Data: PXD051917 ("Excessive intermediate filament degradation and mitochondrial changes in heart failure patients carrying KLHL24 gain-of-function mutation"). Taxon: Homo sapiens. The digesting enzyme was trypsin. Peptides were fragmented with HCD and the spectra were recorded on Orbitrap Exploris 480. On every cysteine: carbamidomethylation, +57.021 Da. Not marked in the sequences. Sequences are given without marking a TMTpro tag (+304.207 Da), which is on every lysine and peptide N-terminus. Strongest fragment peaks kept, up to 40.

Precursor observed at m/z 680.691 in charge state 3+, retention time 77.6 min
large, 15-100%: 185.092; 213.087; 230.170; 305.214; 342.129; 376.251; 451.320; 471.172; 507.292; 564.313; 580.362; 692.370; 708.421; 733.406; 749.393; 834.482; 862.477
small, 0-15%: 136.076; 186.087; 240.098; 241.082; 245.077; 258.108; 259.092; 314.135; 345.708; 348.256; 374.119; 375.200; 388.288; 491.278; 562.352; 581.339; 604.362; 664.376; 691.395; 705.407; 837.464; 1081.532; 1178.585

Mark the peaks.
| m/z | ion |
|---|---|
| 451.320 | y1 +K |
| 580.362 | y2 +E |
| 708.421 | y3 +Q |
| 837.464 | y4 +E |
| 1081.532 | y6 +DE |
| 1178.585 | y7 +P |
| 376.251 | b1 +A |
| 507.292 | b2 +M |
| 564.313 | b3 +G |
| 692.370 | b4 +Q |
| 749.393 | b5 +G |
| 862.477 | b6 +L |
| 562.352 | y2-H2O |
| 691.395 | y3-NH3 |
| 345.708 | y3-H2O 2+ |
| 348.256 | a1 |
| 664.376 | a4 |
| 834.482 | a6 |
| 185.092 | internal PD-CO |
| 186.087 | internal GQ |
| 213.087 | internal PD |
| 240.098 | internal EQ-H2O |
| 241.082 | internal EE-H2O |
| 245.077 | internal DE |
| 258.108 | internal EQ |
| 259.092 | internal EE |
| 342.129 | internal PDE |
| 374.119 | internal DEE |
| 471.172 | internal PDEE |
| 305.214 | tag ion |

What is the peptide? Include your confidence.
* AMGQGLPDEEQEK (confident, 99%)

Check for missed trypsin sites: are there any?
None present.

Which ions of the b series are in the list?
b1, b2, b3, b4, b5 and b6.

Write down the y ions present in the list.
y1, y2, y3, y4, y6 and y7.

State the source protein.
Ribosomal biogenesis protein LAS1L (LAS1L, Q9Y4W2), residues 487 to 499.